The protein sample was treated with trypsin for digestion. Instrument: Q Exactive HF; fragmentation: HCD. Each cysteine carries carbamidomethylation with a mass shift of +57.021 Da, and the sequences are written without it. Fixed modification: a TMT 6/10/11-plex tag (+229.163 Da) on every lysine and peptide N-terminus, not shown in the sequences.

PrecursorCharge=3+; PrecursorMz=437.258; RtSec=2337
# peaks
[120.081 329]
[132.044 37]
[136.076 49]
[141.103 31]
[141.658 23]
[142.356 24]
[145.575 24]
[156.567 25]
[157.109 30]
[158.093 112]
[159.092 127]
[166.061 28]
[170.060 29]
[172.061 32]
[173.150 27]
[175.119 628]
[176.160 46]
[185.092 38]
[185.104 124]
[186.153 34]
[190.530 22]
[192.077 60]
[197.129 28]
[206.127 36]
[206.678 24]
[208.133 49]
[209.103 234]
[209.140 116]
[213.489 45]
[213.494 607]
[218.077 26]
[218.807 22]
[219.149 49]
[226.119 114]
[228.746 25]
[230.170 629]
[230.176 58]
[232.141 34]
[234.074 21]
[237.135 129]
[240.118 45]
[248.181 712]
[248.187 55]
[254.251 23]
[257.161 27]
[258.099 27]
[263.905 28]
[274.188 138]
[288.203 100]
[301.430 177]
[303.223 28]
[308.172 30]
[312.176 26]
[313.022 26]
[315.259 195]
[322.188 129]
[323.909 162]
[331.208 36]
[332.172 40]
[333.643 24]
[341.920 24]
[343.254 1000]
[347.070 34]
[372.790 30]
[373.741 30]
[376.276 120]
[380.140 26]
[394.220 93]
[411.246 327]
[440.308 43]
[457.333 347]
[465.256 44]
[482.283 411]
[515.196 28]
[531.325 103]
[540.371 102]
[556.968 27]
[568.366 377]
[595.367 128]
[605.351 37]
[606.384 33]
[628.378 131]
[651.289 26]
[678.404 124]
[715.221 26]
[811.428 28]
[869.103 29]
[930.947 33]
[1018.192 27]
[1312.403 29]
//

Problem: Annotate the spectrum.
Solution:
  175.119 y1 +R
  274.188 y2 +V
  411.246 y3 +H
  206.127 y3++
  482.283 y4 +A
  595.367 y5 +L
  343.254 b1 +L
  440.308 b2 +P
  568.366 b3 +Q
  157.109 y1-H2O
  158.093 y1-NH3
  257.161 y2-NH3
  394.220 y3-NH3
  465.256 y4-NH3
  678.404 y6-CH4SO
  315.259 a1
  540.371 a3
  308.172 int. AHV
  322.188 int. LAH
  230.170 whole tag

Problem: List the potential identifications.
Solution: LPQM[Oxidation]LAHVR 0.99

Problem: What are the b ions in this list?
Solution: b1, b2 and b3.

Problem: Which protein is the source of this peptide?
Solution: E3 ubiquitin-protein ligase LRSAM1 (Lrsam1, Q80ZI6), residues 165 to 173.

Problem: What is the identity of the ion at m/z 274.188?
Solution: The ion y2 gives the peak at m/z 274.188; it corresponds to the last 2 residues (VR), charge 1+.

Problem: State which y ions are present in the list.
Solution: y1, y2, y3, y4 and y5.